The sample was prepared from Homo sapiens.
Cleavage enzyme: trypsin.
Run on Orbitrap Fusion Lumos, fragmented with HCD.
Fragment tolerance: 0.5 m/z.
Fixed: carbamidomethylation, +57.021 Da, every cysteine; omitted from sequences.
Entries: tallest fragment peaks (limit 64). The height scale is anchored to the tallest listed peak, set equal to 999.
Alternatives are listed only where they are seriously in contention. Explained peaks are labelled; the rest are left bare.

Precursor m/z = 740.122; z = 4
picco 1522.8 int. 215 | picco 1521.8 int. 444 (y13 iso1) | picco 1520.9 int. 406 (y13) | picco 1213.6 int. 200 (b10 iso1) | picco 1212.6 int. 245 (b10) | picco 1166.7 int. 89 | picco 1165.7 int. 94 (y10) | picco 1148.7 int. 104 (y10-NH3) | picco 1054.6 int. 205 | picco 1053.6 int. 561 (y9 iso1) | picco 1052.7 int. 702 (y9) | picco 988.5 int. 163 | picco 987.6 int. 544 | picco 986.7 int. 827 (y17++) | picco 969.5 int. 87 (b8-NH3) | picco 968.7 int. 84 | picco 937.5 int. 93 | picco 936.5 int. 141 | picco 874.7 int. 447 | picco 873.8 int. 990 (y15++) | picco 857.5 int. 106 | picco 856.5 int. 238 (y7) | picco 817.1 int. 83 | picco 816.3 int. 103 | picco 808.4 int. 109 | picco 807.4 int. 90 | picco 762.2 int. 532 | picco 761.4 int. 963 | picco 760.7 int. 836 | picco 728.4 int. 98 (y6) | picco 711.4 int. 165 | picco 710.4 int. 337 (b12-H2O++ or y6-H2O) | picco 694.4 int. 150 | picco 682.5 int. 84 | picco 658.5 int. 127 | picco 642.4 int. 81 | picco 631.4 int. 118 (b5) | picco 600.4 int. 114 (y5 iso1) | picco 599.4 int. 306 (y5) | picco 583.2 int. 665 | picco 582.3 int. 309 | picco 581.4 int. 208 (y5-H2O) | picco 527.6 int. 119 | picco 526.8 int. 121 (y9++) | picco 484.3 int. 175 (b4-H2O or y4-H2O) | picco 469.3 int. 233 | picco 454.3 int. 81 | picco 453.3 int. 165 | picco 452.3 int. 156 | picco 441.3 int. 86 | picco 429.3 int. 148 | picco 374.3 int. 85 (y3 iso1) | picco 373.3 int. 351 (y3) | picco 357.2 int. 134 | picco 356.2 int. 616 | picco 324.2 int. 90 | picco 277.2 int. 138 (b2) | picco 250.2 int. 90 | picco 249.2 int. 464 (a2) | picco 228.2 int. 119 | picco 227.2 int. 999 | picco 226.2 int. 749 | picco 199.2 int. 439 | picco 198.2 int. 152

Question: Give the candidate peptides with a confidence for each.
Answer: YIKPEEPEPEPQPEEIPVKEPEPEK
ID confidence: 99%

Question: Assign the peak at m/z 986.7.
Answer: The peak at m/z 986.7 belongs to y17++, i.e. the last 17 residues (PEPQPEEIPVKEPEPEK), charge 2+.

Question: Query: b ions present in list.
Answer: b2, b5 and b10.

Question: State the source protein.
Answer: Isoform 12 of Titin (TTN, Q8WZ42-12), residues 13414 to 13438.

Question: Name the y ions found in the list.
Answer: y3, y5, y6, y7, y9, y10, y13, y15 and y17.